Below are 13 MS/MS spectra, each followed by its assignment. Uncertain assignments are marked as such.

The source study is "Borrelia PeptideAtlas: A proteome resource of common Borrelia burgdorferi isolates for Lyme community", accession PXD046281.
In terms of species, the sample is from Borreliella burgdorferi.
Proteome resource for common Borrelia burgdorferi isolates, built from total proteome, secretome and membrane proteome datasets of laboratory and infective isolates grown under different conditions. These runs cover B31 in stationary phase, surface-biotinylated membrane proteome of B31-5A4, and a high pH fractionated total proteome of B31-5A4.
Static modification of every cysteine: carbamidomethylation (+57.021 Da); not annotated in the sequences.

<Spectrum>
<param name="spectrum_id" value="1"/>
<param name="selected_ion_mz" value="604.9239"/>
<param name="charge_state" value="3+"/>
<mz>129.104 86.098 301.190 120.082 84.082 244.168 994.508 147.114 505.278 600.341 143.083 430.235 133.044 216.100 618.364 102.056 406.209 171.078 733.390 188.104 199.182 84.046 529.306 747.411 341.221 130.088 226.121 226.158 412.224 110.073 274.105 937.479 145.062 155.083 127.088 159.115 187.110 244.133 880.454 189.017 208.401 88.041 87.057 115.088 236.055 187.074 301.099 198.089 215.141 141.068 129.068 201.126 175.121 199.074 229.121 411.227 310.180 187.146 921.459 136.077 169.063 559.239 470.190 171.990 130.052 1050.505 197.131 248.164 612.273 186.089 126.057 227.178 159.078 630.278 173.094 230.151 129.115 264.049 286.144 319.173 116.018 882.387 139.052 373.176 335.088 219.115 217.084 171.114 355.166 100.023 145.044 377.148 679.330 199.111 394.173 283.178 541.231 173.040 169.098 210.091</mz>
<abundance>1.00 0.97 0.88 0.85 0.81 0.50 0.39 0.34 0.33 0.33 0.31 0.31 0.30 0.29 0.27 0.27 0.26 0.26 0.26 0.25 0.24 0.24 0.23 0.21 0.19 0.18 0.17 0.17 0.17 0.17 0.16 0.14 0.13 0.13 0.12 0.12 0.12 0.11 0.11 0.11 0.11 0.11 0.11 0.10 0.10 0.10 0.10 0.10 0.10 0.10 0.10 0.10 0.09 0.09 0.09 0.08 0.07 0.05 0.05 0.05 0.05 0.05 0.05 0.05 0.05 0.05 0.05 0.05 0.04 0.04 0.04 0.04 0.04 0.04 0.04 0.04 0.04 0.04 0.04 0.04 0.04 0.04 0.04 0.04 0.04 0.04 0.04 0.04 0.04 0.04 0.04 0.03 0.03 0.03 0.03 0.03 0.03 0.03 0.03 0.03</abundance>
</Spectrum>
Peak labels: none
Proposed sequence: no reliable match

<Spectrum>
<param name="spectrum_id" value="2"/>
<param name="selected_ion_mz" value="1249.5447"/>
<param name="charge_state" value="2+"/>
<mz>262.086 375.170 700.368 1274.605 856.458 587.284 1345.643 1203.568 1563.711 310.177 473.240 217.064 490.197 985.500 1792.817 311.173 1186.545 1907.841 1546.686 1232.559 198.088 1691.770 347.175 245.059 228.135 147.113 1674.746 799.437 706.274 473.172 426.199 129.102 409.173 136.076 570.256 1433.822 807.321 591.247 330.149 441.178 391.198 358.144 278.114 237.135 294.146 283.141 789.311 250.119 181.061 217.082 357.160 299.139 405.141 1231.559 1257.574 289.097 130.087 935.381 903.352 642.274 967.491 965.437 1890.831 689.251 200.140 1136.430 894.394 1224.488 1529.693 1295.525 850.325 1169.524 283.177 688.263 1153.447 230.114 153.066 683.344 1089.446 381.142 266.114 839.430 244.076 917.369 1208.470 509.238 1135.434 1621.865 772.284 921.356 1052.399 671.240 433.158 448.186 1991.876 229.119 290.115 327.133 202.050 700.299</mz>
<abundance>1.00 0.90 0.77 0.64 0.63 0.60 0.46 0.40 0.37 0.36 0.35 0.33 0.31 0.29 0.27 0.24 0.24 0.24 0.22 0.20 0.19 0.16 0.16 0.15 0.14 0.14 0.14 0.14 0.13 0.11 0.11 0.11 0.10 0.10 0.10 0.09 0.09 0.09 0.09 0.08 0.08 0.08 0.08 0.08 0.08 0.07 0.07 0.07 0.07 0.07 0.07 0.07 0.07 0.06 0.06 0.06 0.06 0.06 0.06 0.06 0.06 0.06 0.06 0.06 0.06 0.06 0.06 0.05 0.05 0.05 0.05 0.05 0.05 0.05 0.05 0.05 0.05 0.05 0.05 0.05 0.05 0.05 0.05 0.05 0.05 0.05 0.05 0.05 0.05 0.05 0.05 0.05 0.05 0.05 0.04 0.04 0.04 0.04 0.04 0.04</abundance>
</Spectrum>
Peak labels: none
Proposed sequence: none found

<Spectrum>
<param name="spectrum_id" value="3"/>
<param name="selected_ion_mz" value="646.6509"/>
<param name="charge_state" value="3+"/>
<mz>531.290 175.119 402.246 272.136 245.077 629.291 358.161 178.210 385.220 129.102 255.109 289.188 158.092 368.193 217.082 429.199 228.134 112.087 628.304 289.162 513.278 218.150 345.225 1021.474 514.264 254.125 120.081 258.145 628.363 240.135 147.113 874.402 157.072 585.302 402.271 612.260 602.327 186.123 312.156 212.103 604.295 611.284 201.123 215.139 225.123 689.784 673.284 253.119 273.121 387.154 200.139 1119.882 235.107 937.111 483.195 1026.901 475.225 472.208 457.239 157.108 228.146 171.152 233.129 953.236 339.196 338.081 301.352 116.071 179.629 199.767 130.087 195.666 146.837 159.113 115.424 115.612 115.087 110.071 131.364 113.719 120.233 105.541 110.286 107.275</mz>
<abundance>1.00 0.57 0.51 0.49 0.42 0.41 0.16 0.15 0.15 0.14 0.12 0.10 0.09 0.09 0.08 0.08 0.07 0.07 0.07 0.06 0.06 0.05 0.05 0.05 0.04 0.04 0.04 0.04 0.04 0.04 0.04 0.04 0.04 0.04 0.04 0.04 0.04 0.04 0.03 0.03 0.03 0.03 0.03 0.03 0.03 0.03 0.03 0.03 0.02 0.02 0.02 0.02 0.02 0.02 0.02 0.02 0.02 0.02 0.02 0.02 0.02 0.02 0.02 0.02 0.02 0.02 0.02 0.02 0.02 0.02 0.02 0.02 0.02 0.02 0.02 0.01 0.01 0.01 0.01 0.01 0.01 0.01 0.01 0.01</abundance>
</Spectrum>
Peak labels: none
Proposed sequence: no reliable match

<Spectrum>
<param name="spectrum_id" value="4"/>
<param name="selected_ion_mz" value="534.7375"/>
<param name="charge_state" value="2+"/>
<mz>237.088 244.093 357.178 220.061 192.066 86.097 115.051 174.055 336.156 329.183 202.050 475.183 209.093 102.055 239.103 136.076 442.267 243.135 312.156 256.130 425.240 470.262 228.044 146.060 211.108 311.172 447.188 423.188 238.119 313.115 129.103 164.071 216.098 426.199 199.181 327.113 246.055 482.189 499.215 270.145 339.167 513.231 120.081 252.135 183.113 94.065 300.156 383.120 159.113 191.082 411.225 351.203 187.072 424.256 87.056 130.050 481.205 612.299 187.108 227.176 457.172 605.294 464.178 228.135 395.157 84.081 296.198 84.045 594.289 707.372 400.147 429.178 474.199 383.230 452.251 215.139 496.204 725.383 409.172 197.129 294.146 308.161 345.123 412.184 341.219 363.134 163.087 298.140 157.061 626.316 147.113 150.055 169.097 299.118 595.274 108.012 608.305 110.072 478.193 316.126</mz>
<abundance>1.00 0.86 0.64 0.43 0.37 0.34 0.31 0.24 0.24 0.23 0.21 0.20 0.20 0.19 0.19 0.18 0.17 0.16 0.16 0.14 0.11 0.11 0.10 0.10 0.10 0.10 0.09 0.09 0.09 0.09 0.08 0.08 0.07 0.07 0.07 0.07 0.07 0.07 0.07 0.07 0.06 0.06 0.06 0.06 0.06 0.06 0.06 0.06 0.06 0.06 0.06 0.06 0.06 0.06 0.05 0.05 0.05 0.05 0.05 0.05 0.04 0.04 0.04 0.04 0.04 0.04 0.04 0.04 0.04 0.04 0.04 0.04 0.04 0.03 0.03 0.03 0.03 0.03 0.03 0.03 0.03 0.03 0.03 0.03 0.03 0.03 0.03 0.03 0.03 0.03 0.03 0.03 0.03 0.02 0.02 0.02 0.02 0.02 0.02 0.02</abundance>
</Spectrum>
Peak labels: 84.045 imm(E-H2O) | 86.097 imm(L/I) | 87.056 a1 | 102.055 imm(E) | 115.051 y1-H2O | 216.098 a2 | 228.135 y2-H2O | 244.093 b2 | 329.183 a3 | 339.167 b3-H2O | 357.178 b3 | 442.267 a4 | 452.251 b4-H2O | 470.262 b4 | 725.383 b6-H3PO4
Proposed sequence: NELLS(+79.97)WIN - 0.98
Elemental formula: C45H70N11O17P | Precursor error: -7.9 ppm

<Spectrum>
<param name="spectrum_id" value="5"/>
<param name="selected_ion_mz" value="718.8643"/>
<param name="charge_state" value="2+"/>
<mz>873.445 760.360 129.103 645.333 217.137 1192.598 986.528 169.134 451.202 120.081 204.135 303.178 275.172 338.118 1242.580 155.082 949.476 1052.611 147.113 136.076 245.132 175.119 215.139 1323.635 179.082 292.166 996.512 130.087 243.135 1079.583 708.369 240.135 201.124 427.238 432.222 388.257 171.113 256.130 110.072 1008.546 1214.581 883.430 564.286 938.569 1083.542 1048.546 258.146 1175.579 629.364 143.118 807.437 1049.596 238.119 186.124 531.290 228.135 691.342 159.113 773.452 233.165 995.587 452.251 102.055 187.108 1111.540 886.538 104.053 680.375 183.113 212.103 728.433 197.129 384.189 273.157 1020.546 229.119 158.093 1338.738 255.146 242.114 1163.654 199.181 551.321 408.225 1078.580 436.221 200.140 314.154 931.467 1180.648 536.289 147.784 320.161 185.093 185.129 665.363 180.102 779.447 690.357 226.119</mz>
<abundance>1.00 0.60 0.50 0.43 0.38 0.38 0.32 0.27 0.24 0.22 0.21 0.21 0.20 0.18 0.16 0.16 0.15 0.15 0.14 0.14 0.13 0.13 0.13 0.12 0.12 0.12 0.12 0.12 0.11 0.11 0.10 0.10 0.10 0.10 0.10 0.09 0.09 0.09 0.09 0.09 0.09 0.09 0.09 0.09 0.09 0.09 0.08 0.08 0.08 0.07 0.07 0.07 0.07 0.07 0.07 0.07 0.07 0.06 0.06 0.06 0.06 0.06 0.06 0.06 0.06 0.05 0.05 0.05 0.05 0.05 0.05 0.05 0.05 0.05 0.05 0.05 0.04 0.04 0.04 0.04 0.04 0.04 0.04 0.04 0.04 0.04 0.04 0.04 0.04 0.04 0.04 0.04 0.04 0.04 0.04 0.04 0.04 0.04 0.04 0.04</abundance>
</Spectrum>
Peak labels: 102.055 imm(E) | 158.093 y1-NH3 | 175.119 y1 | 240.135 b2-H3PO4 | 338.118 b2 | 451.202 b3 | 536.289 a4 | 564.286 b4 | 760.360 y6 | 873.445 y7 | 986.528 y8
Proposed sequence: (+42.01)-S(+79.97)KIILNERGER - 0.99
Elemental formula: C57H102N19O22P | Precursor error: -3.1 ppm

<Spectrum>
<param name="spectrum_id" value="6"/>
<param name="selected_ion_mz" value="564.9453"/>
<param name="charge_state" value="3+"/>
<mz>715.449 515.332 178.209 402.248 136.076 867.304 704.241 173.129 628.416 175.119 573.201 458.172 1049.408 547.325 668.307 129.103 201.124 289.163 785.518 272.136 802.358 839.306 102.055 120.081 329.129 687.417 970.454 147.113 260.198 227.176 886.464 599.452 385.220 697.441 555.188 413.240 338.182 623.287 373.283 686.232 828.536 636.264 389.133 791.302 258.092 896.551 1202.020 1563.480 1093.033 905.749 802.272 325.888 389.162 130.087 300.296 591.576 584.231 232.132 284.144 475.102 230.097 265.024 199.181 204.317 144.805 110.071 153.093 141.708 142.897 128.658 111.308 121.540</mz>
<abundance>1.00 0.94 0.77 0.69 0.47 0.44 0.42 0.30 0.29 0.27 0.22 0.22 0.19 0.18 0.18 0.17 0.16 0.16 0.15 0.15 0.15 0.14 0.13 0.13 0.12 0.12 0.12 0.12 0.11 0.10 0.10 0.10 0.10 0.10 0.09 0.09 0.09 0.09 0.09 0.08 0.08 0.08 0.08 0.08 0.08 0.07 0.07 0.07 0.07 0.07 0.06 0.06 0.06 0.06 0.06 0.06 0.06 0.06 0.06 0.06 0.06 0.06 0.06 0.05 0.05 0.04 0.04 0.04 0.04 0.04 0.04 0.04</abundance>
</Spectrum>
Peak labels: none
Proposed sequence: no confident match

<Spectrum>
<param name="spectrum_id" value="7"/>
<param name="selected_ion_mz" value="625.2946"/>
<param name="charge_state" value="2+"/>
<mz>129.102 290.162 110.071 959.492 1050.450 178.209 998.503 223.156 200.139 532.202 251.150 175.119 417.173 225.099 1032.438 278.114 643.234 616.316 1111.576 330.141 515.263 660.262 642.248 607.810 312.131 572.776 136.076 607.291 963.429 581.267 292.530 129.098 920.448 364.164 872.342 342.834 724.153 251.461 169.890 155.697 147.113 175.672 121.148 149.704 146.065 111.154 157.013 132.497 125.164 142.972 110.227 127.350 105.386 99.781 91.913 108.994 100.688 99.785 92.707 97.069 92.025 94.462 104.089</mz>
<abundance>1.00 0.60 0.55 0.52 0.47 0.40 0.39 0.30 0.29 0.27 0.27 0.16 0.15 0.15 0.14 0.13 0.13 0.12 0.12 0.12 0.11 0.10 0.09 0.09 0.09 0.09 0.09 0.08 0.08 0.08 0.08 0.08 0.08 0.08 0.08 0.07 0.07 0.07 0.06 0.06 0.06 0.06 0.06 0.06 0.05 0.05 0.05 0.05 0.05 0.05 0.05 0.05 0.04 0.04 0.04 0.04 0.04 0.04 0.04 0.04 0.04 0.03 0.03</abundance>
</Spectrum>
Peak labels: none
Proposed sequence: not identified

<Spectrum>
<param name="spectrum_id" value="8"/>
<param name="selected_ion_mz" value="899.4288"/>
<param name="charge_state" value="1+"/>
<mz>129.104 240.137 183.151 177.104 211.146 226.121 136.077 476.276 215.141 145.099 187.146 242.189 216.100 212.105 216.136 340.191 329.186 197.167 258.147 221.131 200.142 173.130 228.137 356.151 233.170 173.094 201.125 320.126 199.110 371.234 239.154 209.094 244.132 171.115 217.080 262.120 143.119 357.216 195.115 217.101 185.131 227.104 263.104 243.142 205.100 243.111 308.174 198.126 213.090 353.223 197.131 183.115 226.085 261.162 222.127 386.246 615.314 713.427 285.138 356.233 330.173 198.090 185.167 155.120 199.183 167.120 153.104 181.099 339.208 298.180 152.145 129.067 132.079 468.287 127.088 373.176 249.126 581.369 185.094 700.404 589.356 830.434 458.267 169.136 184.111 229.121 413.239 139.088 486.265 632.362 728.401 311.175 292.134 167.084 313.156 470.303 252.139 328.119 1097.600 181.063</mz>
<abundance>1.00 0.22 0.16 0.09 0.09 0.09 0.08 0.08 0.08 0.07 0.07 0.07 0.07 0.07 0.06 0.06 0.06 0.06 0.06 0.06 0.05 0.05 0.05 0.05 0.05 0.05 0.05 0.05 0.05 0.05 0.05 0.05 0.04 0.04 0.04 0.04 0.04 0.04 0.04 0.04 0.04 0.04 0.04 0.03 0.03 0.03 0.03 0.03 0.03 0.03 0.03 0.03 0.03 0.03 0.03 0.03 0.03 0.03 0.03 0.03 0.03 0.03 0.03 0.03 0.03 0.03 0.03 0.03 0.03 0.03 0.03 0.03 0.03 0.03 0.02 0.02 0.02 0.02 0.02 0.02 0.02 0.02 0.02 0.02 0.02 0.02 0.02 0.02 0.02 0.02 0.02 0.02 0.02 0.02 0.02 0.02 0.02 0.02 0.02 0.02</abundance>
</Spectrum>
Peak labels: none
Proposed sequence: no reliable match

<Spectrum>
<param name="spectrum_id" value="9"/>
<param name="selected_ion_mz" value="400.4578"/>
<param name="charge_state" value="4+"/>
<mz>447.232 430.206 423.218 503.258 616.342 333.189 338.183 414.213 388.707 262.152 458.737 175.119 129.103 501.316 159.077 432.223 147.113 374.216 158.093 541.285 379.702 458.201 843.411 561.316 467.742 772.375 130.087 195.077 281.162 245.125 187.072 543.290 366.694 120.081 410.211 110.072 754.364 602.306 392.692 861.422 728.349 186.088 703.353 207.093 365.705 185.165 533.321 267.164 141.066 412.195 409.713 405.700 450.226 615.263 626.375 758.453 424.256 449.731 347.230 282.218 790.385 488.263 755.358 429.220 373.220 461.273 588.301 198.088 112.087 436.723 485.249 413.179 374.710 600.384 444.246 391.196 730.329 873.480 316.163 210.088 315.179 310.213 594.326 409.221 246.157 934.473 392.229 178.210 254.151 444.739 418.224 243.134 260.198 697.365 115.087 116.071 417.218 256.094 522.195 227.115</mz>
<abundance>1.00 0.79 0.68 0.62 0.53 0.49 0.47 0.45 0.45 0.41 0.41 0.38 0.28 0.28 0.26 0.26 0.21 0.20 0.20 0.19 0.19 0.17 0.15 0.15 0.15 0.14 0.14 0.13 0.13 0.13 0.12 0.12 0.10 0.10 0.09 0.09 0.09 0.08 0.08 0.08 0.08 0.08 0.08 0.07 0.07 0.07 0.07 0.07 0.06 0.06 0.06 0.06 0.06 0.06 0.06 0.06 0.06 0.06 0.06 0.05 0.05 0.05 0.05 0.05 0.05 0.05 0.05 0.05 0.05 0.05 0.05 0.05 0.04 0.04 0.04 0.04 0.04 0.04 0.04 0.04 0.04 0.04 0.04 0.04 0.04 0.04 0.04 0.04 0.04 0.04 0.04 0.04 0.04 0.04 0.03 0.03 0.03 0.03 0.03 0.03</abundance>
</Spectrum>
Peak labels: none
Proposed sequence: no confident match

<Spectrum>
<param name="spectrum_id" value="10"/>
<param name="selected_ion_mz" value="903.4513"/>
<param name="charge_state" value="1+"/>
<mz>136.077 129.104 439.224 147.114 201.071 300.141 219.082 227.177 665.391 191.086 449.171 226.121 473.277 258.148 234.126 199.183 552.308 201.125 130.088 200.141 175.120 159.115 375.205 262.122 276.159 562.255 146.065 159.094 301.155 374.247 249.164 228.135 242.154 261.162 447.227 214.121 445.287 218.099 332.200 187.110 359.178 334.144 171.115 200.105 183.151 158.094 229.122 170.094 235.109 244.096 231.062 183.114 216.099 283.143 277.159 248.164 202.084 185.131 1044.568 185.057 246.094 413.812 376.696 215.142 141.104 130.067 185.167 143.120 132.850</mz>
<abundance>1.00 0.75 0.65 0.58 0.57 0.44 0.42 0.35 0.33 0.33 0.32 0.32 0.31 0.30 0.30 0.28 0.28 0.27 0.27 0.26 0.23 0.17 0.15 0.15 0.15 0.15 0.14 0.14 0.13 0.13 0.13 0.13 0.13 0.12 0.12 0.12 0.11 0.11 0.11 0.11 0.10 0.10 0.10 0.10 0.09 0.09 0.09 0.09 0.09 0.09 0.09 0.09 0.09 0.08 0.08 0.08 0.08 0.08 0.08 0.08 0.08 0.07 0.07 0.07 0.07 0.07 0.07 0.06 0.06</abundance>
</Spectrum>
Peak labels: none
Proposed sequence: no reliable match

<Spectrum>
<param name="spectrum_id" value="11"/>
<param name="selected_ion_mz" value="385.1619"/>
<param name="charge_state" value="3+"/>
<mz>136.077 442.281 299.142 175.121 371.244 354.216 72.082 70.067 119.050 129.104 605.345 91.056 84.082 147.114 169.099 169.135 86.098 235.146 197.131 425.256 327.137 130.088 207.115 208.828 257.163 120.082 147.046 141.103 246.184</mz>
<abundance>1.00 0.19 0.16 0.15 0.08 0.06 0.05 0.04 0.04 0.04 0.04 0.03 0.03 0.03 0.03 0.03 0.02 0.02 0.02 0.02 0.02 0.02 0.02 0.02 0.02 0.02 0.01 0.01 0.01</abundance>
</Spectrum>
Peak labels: none
Proposed sequence: none found

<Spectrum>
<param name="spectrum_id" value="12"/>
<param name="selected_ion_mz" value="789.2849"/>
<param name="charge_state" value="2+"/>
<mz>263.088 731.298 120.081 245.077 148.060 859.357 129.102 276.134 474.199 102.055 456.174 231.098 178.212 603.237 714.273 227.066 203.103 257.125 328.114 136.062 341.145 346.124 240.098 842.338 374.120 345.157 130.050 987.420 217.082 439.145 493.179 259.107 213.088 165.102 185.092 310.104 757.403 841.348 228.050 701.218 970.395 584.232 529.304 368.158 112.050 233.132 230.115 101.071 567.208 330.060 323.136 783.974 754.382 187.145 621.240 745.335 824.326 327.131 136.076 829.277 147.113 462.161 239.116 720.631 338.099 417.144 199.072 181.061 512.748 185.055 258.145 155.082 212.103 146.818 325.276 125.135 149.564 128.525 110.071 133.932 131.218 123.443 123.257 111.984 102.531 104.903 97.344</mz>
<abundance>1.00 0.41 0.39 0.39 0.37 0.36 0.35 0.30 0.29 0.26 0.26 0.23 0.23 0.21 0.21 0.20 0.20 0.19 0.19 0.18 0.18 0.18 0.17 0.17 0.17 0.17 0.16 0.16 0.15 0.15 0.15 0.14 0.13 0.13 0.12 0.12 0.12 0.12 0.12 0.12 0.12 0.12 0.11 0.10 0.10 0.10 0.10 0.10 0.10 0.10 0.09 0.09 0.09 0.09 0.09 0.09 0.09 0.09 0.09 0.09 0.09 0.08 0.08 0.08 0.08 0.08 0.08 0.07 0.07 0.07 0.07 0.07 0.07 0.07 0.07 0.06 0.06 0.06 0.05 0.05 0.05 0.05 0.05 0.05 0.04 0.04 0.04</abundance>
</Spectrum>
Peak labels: 101.071 imm(Q) | 102.055 imm(E) | 120.081 imm(F) | 130.050 y1-H2O | 148.060 y1 | 245.077 y2-H2O | 259.107 b2-NH3 | 263.088 y2 | 276.134 b2 | 328.114 internal TED-H2O | 345.157 b3-H3PO4 | 346.124 internal TED | 374.120 y3-H2O | 474.199 b4-H3PO4 | 493.179 y4 | 603.237 b5-H3PO4 | 621.240 y5 | 701.218 b5 | 731.298 b6-H3PO4 | 829.277 b6 | 859.357 b7-H3PO4 | 987.420 b8-H3PO4
Proposed sequence: FQS(+79.97)EEQQQTEDE - 0.99
Elemental formula: C60H89N16O32P | Precursor error: -0.9 ppm

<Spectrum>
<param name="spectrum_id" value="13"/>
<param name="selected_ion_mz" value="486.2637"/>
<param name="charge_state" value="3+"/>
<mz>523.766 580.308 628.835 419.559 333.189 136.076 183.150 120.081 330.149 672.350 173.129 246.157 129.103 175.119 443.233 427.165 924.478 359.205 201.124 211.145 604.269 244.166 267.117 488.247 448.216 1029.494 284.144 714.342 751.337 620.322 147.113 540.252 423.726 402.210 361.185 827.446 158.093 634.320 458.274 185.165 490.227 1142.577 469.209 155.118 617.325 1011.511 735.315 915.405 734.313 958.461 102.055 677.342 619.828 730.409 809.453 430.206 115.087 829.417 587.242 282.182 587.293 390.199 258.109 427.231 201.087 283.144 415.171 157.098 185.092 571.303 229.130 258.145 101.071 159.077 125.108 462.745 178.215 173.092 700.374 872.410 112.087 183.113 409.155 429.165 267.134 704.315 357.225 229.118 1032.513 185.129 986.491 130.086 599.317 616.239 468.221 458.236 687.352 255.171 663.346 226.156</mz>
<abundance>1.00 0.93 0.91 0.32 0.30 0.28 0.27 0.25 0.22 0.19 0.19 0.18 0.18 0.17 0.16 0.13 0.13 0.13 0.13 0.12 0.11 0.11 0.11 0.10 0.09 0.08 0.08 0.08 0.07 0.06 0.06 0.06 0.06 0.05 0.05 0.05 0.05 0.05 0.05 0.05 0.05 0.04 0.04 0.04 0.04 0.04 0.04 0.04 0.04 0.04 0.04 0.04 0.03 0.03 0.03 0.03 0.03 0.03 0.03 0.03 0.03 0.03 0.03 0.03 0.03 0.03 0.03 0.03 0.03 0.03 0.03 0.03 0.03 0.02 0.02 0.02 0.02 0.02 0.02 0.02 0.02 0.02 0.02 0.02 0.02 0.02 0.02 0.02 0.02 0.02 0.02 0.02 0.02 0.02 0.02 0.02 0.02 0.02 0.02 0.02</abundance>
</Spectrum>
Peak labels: none
Proposed sequence: no reliable match